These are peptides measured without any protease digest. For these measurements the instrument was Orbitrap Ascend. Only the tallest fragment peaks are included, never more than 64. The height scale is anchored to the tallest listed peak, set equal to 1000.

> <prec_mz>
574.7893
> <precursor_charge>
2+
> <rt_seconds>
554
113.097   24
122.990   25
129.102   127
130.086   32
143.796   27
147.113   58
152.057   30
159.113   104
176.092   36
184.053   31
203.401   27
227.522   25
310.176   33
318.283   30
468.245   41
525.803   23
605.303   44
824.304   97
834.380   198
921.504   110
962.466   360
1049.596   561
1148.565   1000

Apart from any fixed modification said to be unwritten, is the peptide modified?
No reportable modification.

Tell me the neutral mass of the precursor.
1147.564 Da. Working: subtract the proton mass 1.00728 from the m/z, then multiply by 2.

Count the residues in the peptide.
It has 10 residues.

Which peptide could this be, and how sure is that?
  SVKNDHSAYK, 99%

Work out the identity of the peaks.
y1-H2O	129.102
y1-NH3	130.086
y1	147.113
a2	159.113
y2	310.176
y4	468.245
y5	605.303
y7	834.380
y8	962.466
parent	1148.565

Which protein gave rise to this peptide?
Cytoplasmic FMR1-interacting protein 1 (CYFIP1, Q7L576), residues 180 to 189 (other genes whose proteins hold it: 1).